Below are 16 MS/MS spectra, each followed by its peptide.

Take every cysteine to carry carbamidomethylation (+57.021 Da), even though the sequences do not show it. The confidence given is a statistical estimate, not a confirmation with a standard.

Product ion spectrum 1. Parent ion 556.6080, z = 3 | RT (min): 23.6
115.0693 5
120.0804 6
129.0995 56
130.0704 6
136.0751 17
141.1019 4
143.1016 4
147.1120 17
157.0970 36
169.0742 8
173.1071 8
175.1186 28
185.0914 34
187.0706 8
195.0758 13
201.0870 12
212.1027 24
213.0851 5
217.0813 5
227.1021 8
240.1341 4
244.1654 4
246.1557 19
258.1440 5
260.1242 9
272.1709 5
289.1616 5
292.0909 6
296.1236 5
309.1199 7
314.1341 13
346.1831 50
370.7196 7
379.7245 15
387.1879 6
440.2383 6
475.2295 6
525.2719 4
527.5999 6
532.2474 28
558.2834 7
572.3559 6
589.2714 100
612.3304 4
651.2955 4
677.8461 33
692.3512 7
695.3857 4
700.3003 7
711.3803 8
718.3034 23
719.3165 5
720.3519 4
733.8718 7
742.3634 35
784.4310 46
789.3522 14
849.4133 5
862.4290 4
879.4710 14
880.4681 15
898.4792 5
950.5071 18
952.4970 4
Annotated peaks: y1+ +R = 175.1186, y3+ +GG = 289.1616, y4+ +G = 346.1831, y5+ +E = 475.2295, y6+ +G = 532.2474, y7+ +G = 589.2714, y8+ +E = 718.3034, y9+ +A = 789.3522, y15++ = 677.8461, y16++ +E = 742.3634, y17+++ +P = 527.5999, b2+ +SP = 185.0914, b3+ +E = 314.1341, b7+ = 711.3803, b9+ +PA = 879.4710, b9++ = 440.2383, b10+ +A = 950.5071, y8-H2O+ = 700.3003, b3-H2O+ = 296.1236, b9-NH3+ = 862.4290, a2+ = 157.0970, EG internal = 187.0706, AE internal = 201.0870, PE internal = 227.1021, APA internal = 240.1341, b9+ isotope = 880.4681
Best candidate: SPEGLRAPAAEGGEGGGR [99%]

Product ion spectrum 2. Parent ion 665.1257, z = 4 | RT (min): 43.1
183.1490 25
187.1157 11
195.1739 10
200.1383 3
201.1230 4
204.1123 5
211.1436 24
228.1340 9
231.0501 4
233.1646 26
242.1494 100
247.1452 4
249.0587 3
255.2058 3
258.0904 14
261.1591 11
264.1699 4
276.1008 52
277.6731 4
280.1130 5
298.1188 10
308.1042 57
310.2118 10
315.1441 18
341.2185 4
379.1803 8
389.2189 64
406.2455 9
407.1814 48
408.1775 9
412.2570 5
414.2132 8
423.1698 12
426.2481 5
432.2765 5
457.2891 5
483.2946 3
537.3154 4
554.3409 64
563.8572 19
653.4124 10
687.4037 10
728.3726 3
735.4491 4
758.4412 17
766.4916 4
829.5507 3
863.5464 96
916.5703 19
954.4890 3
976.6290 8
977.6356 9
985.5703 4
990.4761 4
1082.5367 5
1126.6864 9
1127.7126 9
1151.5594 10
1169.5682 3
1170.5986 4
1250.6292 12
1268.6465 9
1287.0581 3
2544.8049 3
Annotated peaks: y4+ = 457.2891, y5+ +P = 554.3409, y5++ = 277.6731, y6+ +V = 653.4124, y7+ +L = 766.4916, y8+ +P = 863.5464, y8++ = 432.2765, y9+ +L = 976.6290, b2+ +FL = 261.1591, b8+ = 954.4890, b10+ +GA = 1082.5367, b11+ +S = 1169.5682, b12+ +V = 1268.6465, y5-NH3+ = 537.3154, b11-H2O+ = 1151.5594, b12-H2O+ = 1250.6292, a2+ = 233.1646, VLP internal = 310.2118, QVL internal = 341.2185, VWQ internal = 414.2132, y9+ isotope = 977.6356
Best candidate: FLDWLHAAGASVWQVLPLVPPGRK [90%]

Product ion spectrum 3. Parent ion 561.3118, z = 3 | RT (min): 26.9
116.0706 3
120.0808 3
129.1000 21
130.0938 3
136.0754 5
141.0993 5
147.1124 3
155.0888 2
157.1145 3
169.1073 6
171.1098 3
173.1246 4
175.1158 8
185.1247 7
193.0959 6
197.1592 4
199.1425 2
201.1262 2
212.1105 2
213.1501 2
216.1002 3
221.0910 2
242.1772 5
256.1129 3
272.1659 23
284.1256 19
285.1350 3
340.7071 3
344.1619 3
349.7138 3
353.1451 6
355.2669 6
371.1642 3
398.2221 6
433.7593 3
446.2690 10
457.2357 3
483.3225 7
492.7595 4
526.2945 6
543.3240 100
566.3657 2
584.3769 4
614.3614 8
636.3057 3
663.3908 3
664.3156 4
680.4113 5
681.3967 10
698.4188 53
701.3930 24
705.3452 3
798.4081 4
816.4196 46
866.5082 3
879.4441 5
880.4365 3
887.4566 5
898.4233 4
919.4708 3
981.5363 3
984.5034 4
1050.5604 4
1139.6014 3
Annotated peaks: y1+ +R = 175.1158, y4+ +GTI = 446.2690, y5+ +P = 543.3240, y5++ = 272.1659, y6+ +A = 614.3614, y7+ +S = 701.3930, y8+ +D = 816.4196, y9+ +A = 887.4566, y10+ +P = 984.5034, y10++ = 492.7595, b3+ +KII = 355.2669, b5+ +GA = 483.3225, b6+ +T = 584.3769, b7+ +N = 698.4188, b7++ = 349.7138, b9+ +PA = 866.5082, b9++ = 433.7593, b10+ +D = 981.5363, b12+ +SA = 1139.6014, y5-NH3+ = 526.2945, y8-H2O+ = 798.4081, b6-H2O+ = 566.3657, b7-H2O+ = 680.4113, b7-NH3+ = 681.3967, b7-H2O++ = 340.7071, b11-H2O+ = 1050.5604, PAD internal = 284.1256
Best candidate: KIIGATNPADSAPGTIR [99%]

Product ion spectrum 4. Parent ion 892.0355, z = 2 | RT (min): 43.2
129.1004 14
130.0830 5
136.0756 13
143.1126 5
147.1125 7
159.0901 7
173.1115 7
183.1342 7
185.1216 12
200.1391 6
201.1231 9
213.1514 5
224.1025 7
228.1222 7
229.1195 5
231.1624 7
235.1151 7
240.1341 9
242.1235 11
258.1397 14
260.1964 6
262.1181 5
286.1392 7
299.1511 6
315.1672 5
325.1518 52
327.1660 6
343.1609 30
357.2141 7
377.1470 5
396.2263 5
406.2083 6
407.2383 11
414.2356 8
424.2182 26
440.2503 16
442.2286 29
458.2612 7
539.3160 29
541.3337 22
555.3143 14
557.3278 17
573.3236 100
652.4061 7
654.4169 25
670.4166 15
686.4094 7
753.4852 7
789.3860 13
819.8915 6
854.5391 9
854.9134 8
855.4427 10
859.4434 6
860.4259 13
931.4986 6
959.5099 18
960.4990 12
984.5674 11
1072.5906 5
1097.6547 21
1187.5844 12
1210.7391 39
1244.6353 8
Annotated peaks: y6+ = 573.3236, y7+ +I = 686.4094, b3+ +SGI = 258.1397, b4+ +V = 357.2141, b5+ +T = 458.2612, b6+ +V = 557.3278, b7+ +I = 670.4166, b10+ +KDA = 984.5674, b11+ +L = 1097.6547, b12+ +I = 1210.7391, y6-H2O+ = 555.3143, b3-H2O+ = 240.1341, b5-H2O+ = 440.2503, b6-H2O+ = 539.3160, b7-H2O+ = 652.4061, KDA internal = 315.1672, PSGT internal = 343.1609, PSGTV internal = 442.2286
Best candidate: SGIVTVIKDALIPSGTVI [90%]

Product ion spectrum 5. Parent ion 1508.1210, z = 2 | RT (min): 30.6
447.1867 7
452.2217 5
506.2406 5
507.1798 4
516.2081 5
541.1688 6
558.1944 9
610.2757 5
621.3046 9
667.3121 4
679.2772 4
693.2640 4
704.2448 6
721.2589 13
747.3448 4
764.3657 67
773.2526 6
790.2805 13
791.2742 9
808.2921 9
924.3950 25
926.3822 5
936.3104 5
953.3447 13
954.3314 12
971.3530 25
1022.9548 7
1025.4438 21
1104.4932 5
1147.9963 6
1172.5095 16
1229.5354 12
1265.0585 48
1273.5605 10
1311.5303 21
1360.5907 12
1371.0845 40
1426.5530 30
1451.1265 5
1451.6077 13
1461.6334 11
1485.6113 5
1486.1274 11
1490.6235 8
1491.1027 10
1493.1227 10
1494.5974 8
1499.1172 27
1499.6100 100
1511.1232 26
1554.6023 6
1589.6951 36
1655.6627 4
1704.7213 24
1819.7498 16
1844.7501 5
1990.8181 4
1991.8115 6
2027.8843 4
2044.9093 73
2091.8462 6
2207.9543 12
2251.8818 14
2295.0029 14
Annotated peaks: y3+ +NYR = 452.2217, y6+ +GGT = 667.3121, y7+ +P = 764.3657, y8+ +C = 924.3950, y9+ +T = 1025.4438, y10+ +F = 1172.5095, y11+ +T = 1273.5605, y12+ +S = 1360.5907, y13+ +T = 1461.6334, y14+ +Q = 1589.6951, y15+ +D = 1704.7213, y16+ +D = 1819.7498, y18+ +PK = 2044.9093, y18++ = 1022.9548, y19+ +Y = 2207.9543, y19++ = 1104.4932, y20+ +S = 2295.0029, y20++ = 1147.9963, y21++ +Y = 1229.5354, y22++ +A = 1265.0585, y24++ +PD = 1371.0845, b5+ = 558.1944, b6+ +Y = 721.2589, b7+ +S = 808.2921, b8+ +Y = 971.3530, b11+ +PKD = 1311.5303, b12+ +D = 1426.5530, b13+ +Q = 1554.6023, b14+ +T = 1655.6627, b17+ +STF = 1990.8181, b18+ +T = 2091.8462, b19+ +C = 2251.8818, y7-NH3+ = 747.3448, y18-NH3+ = 2027.8843, b5-NH3+ = 541.1688, b7-H2O+ = 790.2805, b7-NH3+ = 791.2742, b8-H2O+ = 953.3447, b8-NH3+ = 954.3314, a6+ = 693.2640, p-H2O++ = 1499.1172, p-NH3++ = 1499.6100, PDAY internal = 447.1867, b17+ isotope = 1991.8115
Best candidate: NCPDAYSYPKDDQTSTFTCPGGTNYR [90%]

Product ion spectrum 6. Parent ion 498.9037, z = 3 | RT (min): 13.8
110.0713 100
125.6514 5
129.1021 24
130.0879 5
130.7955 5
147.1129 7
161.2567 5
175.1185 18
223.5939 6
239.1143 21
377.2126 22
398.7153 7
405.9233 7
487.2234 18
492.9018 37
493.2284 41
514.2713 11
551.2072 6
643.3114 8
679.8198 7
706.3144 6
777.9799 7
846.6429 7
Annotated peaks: y1+ +R = 175.1185, y3+ +TT = 377.2126, y4+ +H = 514.2713, y5+ +E = 643.3114, b2+ +HT = 239.1143, b6-H2O+ = 706.3144, p-H2O+++ = 492.9018, p-NH3+++ = 493.2284, immonium H = 110.0713
Best candidate: HTEINEQEHTTR [90%]

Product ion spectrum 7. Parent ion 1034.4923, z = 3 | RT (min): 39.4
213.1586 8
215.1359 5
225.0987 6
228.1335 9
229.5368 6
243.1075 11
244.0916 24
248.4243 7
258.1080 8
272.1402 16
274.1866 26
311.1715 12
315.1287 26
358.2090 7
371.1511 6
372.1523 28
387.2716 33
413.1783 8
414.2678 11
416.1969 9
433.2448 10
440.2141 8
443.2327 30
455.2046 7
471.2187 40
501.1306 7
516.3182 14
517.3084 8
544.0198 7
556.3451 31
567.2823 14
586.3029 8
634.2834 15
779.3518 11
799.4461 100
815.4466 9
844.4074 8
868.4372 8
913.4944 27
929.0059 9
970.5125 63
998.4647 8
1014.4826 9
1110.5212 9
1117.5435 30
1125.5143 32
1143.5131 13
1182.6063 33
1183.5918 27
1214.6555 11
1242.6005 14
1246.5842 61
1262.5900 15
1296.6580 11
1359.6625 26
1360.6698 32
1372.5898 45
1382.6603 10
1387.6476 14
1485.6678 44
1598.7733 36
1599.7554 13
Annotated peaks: y2+ +VR = 274.1866, y3+ +I = 387.2716, y4+ +E = 516.3182, y6+ +PW = 799.4461, y7+ +N = 913.4944, y8+ +G = 970.5125, y9+ +M(+15.99) = 1117.5435, y10+ +E = 1246.5842, y11+ +L = 1359.6625, b2+ +QN = 243.1075, b8++ = 443.2327, b9+ +E = 1014.4826, b10+ +E = 1143.5131, b11+ +V = 1242.6005, b2-H2O+ = 225.0987, b4-NH3+ = 440.2141, b10-H2O+ = 1125.5143, IV internal = 213.1586, NI internal = 228.1335, EN internal = 244.0916, QE internal = 258.1080, GQE internal = 315.1287, PWE internal = 413.1783, GNPW internal = 455.2046, y11+ isotope = 1360.6698
Best candidate: QNITKDGQEEVAENWLEM(+15.99)GNPWEIVR [99%]

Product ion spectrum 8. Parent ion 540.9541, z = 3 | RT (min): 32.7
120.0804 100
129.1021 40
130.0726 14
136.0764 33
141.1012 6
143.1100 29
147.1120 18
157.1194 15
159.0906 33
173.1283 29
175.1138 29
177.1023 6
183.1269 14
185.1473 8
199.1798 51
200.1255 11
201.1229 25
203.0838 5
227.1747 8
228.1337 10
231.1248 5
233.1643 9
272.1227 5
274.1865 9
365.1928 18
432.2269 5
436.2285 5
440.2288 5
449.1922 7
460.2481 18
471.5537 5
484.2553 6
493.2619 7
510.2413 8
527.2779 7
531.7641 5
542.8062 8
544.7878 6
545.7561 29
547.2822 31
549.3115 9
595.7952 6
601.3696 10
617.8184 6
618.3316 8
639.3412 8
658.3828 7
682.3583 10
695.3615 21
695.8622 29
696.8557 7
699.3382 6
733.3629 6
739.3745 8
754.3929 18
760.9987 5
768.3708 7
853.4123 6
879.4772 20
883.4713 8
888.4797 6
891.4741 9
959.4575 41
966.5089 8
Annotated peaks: y2+ +VR = 274.1865, y4+ +GE = 460.2481, y5+ +S = 547.2822, y6+ +W = 733.3629, y8+ +PE = 959.4575, y13++ = 754.3929, b2+ +IL = 227.1747, b8+ = 888.4797, a2+ = 199.1798, NLH internal = 365.1928, NLHA internal = 436.2285, immonium W = 159.0906
Best candidate: ILNLHAPEWSGEVR [99%]

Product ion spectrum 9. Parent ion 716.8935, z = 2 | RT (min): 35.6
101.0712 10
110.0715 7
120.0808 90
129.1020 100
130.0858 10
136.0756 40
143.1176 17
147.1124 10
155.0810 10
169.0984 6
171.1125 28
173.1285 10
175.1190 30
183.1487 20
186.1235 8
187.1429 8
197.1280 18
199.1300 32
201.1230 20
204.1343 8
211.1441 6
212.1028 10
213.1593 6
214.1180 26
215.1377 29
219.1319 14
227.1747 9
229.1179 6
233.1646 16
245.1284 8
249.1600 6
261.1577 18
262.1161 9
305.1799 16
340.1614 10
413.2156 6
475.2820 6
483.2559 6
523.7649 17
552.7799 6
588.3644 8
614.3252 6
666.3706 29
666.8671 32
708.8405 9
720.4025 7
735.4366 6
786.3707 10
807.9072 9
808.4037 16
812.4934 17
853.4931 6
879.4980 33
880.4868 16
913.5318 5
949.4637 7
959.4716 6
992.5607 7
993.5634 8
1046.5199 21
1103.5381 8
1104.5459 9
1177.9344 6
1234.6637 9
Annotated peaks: y1+ +K = 147.1124, y2+ +G = 204.1343, y3+ +T = 305.1799, y5+ +GL = 475.2820, y6+ +L = 588.3644, y9+ +GAY = 879.4980, y10+ +I = 992.5607, y14+ = 1234.6637, y15++ +P = 666.3706, y1-H2O+ = 129.1020, y1-NH3+ = 130.0858, y2-H2O+ = 186.1235, a2+ = 171.1125, PGG internal = 212.1028, PGGGA internal = 340.1614, immonium Y = 136.0756, y15++ isotope = 666.8671, y10+ isotope = 993.5634
Best candidate: TPGGGAIGAYLGLTGK [99%]

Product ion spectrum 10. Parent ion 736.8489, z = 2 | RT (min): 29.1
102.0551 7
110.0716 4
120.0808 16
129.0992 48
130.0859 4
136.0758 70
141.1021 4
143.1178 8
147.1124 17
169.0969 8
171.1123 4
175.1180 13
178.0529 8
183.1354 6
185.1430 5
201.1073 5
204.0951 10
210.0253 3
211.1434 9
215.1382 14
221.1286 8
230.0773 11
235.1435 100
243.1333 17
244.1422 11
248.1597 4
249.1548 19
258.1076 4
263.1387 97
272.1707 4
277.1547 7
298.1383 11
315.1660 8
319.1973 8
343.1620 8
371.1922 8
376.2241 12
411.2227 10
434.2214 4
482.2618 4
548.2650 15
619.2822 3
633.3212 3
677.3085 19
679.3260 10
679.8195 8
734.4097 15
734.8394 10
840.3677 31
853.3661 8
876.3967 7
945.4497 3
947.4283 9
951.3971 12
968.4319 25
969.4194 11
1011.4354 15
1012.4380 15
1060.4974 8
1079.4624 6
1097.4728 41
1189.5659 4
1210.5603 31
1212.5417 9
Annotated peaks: y1+ +K = 147.1124, y2+ +T = 248.1597, y3+ +A = 319.1973, y4+ +D = 434.2214, y5+ +N = 548.2650, y6+ +E = 677.3085, y7+ +Y = 840.3677, y8+ +Q = 968.4319, y9+ +E = 1097.4728, y10+ +I = 1210.5603, b2+ +VY = 263.1387, b3+ +I = 376.2241, b5+ +EQ = 633.3212, y1-NH3+ = 130.0859, y8-NH3+ = 951.3971, y9-H2O+ = 1079.4624, a2+ = 235.1435, IE-CO internal = 215.1382, ND internal = 230.0773, IE internal = 243.1333, EQ internal = 258.1076, YI internal = 277.1547, IEQ internal = 371.1922, immonium E = 102.0551, immonium Y = 136.0758
Best candidate: VYIEQYENDATK [99%]

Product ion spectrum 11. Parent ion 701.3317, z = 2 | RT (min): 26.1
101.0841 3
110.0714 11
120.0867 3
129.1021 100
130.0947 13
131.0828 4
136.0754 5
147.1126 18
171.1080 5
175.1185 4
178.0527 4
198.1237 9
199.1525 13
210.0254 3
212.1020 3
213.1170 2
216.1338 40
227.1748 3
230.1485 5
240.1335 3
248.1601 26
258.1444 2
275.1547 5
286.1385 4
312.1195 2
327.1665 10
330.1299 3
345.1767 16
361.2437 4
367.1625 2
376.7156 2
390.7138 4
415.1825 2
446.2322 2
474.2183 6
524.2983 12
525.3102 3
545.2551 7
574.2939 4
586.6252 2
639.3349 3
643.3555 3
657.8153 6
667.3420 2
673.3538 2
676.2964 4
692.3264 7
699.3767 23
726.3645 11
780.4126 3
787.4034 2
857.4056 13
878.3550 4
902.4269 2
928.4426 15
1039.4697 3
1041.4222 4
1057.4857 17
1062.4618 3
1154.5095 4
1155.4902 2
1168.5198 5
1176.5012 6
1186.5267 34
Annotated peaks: y1+ +K = 147.1126, y2+ +T = 248.1601, y3+ +I = 361.2437, y5+ +DY = 639.3349, y6+ +S = 726.3645, y7+ +M = 857.4056, y8+ +A = 928.4426, y9+ +E = 1057.4857, y10+ +E = 1186.5267, y11++ +K = 657.8153, b2+ +SK = 216.1338, b3+ +E = 345.1767, b4+ +E = 474.2183, b5+ +A = 545.2551, b6+ +M = 676.2964, b8+ +SD = 878.3550, b9+ +Y = 1041.4222, b10+ +I = 1154.5095, y1-H2O+ = 129.1021, y2-H2O+ = 230.1485, y9-H2O+ = 1039.4697, y10-H2O+ = 1168.5198, b2-H2O+ = 198.1237, b3-H2O+ = 327.1665, p-H2O++ = 692.3264, KE-H2O internal = 240.1335, KE internal = 258.1444, EEA-H2O internal = 312.1195, EEA internal = 330.1299, immonium Y = 136.0754
Best candidate: SKEEAMSDYITK [99%]
Another precursor seems to contribute: IINCDNVQEAAR (2+, m/z 701.84): y1+ = 175.1185, b2+ = 227.1748, y4+ = 446.2322, y5+ = 574.2939, y7+ = 787.4034, y8+ = 902.4269, y9+ = 1062.4618, y10+ = 1176.5012

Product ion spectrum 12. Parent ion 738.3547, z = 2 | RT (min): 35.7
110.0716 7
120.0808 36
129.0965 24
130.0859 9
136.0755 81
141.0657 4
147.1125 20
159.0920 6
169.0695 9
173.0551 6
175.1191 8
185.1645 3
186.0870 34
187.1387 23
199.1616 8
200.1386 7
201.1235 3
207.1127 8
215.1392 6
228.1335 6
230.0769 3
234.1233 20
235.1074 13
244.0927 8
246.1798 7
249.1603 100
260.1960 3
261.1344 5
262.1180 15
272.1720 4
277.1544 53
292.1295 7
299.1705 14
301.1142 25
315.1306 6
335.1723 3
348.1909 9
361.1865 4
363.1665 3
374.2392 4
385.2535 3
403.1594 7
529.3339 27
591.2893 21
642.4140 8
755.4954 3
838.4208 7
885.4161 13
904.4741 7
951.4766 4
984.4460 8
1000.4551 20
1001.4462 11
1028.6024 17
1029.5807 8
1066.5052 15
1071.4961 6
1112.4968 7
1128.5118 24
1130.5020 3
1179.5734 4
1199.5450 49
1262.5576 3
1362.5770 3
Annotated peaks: y1+ +K = 147.1125, y2+ +L = 260.1960, y3+ +N = 374.2392, y5+ +GC = 591.2893, y8+ +DFF = 1000.4551, y9+ +A = 1071.4961, y10+ +G = 1128.5118, y11+ +A = 1199.5450, b2+ +IY = 277.1544, b3+ +A = 348.1909, b8+ = 885.4161, y1-NH3+ = 130.0859, a2+ = 249.1603, NL-CO internal = 200.1386, YA-CO internal = 207.1127, NL internal = 228.1335, YA internal = 235.1074, GAD internal = 244.0927, YAG internal = 292.1295, AGAD internal = 315.1306, YAGA internal = 363.1665, immonium F = 120.0808, immonium Y = 136.0755
Best candidate: IYAGADFFGCNLK [99%]

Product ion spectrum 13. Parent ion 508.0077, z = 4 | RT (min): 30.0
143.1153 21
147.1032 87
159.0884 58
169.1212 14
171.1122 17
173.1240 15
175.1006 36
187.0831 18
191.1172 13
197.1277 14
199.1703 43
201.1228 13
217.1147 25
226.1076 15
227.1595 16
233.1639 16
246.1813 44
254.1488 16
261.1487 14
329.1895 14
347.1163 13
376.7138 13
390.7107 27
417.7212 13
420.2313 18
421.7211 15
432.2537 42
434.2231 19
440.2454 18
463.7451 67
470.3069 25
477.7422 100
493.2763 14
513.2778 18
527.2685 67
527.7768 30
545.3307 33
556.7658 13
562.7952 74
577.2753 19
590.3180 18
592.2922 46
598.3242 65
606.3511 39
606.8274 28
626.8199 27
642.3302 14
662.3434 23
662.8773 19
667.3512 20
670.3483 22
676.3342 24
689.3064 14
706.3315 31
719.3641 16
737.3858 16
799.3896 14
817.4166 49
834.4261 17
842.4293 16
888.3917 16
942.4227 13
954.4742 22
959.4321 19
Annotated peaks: y2+ +VK = 246.1813, y3+ +W = 432.2537, y4+ +C = 592.2922, y5+ +N = 706.3315, b6+ = 670.3483, b7+ +F = 817.4166, b8+ +H = 954.4742, b8++ = 477.7422, b9++ +V = 527.2685, b10++ +A = 562.7952, b11++ +A = 598.3242, b12++ +Q = 662.3434, b13++ +N = 719.3641, b14++ +C = 799.3896, y5-NH3+ = 689.3064, y7-NH3+ = 888.3917, y8-NH3+ = 959.4321
Best candidate: SSLRPEFHVAAQNCWVK [99%]

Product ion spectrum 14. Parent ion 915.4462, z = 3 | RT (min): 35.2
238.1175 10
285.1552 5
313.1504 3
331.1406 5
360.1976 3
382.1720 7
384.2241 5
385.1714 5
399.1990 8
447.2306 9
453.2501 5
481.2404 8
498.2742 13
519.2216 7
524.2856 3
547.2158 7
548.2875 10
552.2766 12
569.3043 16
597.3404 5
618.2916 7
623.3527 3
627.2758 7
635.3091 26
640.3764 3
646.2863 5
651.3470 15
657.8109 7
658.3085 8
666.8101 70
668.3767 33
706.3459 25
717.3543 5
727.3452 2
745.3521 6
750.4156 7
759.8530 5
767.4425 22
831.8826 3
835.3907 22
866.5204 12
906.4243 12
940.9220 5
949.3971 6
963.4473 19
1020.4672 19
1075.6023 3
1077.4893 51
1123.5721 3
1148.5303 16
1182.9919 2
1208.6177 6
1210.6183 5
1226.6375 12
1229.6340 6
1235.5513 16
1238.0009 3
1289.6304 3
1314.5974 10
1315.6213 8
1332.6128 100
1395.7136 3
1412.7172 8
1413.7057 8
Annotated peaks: y3+ +NAR = 360.1976, y4+ +S = 447.2306, y5+ +T = 548.2875, y6+ +S = 635.3091, y7+ +A = 706.3459, y8+ +E = 835.3907, y9+ +A = 906.4243, y10+ +G = 963.4473, y11+ +G = 1020.4672, y12+ +G = 1077.4893, y13+ +A = 1148.5303, y14+ +S = 1235.5513, y14++ = 618.2916, y15+ +P = 1332.6128, y15++ = 666.8101, y16++ +W = 759.8530, y18++ +SG = 831.8826, b4+ = 285.1552, b5+ +N = 399.1990, b6+ +V = 498.2742, b7+ +A = 569.3043, b8+ +V = 668.3767, b9+ +V = 767.4425, b10+ +V = 866.5204, b14+ = 1226.6375, b15+ +W = 1412.7172, y15-H2O+ = 1314.5974, y15-H2O++ = 657.8109, y15-NH3++ = 658.3085, b5-NH3+ = 382.1720, b6-NH3+ = 481.2404, b7-NH3+ = 552.2766, b8-NH3+ = 651.3470, b9-NH3+ = 750.4156, b14-H2O+ = 1208.6177, a8+ = 640.3764, PSAG internal = 313.1504, SGW internal = 331.1406, NVAV internal = 384.2241
Best candidate: VGGANVAVVVSESGWPSAGGGAEASTSNAR [99%]

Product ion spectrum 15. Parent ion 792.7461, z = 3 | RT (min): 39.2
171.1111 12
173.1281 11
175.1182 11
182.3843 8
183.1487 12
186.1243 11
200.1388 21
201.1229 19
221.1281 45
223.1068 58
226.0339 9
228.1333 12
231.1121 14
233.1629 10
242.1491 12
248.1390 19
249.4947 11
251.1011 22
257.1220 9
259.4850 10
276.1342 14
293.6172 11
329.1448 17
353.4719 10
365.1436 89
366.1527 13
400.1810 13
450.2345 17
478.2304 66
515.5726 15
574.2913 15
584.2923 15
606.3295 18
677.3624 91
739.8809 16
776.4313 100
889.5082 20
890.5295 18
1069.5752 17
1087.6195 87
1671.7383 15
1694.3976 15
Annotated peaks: y5+ = 606.3295, y6+ +A = 677.3624, y7+ +V = 776.4313, y8+ +L = 889.5082, y10+ +PT = 1087.6195, b2+ +SY = 251.1011, b3+ +N = 365.1436, b4+ +L = 478.2304, b5-NH3+ = 574.2913, a2+ = 223.1068, a4+ = 450.2345, VA internal = 171.1111, NL-CO internal = 200.1388, NL internal = 228.1333, QI internal = 242.1491, AAN internal = 257.1220, DGGV internal = 329.1448
Best candidate: SYNLIDGGVAANNPTLVAMSQIK [90%]

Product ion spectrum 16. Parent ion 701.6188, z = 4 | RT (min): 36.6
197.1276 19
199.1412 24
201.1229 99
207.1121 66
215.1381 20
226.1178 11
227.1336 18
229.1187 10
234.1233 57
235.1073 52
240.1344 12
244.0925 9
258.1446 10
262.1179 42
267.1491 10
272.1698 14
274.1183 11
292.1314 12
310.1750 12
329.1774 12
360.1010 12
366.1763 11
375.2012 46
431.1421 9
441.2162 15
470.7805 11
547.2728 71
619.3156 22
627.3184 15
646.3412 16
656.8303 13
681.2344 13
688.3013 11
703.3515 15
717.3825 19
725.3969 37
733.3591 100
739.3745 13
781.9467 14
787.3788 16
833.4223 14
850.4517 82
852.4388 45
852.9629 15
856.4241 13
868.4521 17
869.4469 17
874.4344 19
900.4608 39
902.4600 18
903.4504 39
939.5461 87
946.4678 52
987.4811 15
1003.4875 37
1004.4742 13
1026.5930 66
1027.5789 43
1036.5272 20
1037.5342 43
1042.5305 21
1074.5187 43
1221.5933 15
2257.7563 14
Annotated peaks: y2+ +YK = 310.1750, y3+ +M = 441.2162, y7+ = 850.4517, y8+ +W = 1036.5272, y14++ = 852.4388, y22+++ = 868.4521, b2+ +TV = 201.1229, b7+ = 787.3788, b9+ +TV = 987.4811, y7-NH3+ = 833.4223, y15-NH3++ = 900.4608
Best candidate: TVAYTNHTVLPEALEKWPQAIMYK [90%]

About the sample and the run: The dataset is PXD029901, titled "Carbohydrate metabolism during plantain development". The biological material was derived from Musa AAB Group. Recorded for this sample: material: fruit pulp; extract: phenol extraction, ammonium acetate precipitation, tryptic digest. Digested with trypsin. Instrument = Q Exactive.